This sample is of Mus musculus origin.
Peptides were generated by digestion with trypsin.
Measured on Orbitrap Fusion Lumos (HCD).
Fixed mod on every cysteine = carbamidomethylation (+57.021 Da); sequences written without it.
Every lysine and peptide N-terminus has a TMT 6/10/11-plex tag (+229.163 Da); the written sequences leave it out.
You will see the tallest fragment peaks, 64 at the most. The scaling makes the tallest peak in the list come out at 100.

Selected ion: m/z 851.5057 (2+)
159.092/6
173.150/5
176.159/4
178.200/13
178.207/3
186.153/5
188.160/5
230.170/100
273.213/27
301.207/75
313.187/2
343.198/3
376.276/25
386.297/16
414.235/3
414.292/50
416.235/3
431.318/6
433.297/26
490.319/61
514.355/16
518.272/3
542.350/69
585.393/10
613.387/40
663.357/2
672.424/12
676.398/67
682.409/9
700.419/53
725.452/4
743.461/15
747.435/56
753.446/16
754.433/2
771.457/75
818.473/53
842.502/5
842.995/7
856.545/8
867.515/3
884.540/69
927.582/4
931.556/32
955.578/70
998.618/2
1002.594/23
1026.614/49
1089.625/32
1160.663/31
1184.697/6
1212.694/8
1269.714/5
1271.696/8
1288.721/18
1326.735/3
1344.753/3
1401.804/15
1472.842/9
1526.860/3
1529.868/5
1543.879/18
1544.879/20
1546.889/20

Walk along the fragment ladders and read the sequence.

The precursor appears at m/z 851.5057 with charge 2+; its neutral mass is 1700.997 Da.

From the C-terminus, the y series, with water plus one proton (19.018) as its origin:
y1 376.276: +357.258 = K(+229.16)
y2 433.297: +57.021 = G
y3 490.319: +57.022 = G
y4 676.398: +186.079 = W
y5 747.435: +71.037 = A
y6 818.473: +71.038 = A
y7 931.556: +113.083 = L/I
y8 1002.594: +71.038 = A
y9 1089.625: +87.031 = S
y10 1160.663: +71.038 = A
y11 1288.721: +128.058 = Q
y12 1401.804: +113.083 = L/I
Delta (MH+ - last y): 300.20 = A with the terminal +229.16

b ions, from the N-terminus, starting at a proton (1.007):
b1 301.207: +300.200 = A with the terminal +229.16
b2 414.292: +113.085 = L/I
b3 542.350: +128.058 = Q
b4 613.387: +71.037 = A
b5 700.419: +87.032 = S
b6 771.457: +71.038 = A
b7 884.540: +113.083 = L/I
b8 955.578: +71.038 = A
b9 1026.614: +71.036 = A
b10 1212.694: +186.080 = W
b11 1269.714: +57.020 = G
b12 1326.735: +57.021 = G
The gap from the last b ion to the whole peptide (MH+, less water) is 357.26, which corresponds to K(+229.16)

The assignment is ALQASALAAWGGK, and calculation gives its mass as 1700.998 Da. The masses do not tell L from I, so that choice is not read from the ladders.

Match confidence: 0.99
Ion assignments: 230.17 [whole tag], 301.21 [b1], 771.46 [b6], 955.58 [b8], 542.35 [b3], 884.54 [b7], 676.40 [y4], 490.32 [y3], 747.44 [y5], 700.42 [b5], 818.47 [y6], 414.29 [b2], 1026.61 [b9], 613.39 [b4], 1089.63 [y9], 931.56 [y7], 1160.66 [y10], 273.21 [a1], 433.30 [y2], 376.28 [y1], 1002.59 [y8], 1288.72 [y11], 753.45 [b6-H2O], 514.36 [a3], 386.30 [a2], 1401.80 [y12], 743.46 [a6], 672.42 [a5], 585.39 [a4], 682.41 [b5-H2O], 856.55 [a7], 1271.70 [y11-NH3], 1212.69 [b10], 843.00 [parent-NH3(2+)], 1184.70 [a10], 159.09 [W immonium], 842.50 [parent-H2O(2+)], 1269.71 [b11], 927.58 [a8], 1326.74 [b12], 343.20 [internal-ASAL], 867.52 [b7-NH3], 998.62 [a9], 754.43 [b6-NH3], 313.19 [internal-LQA]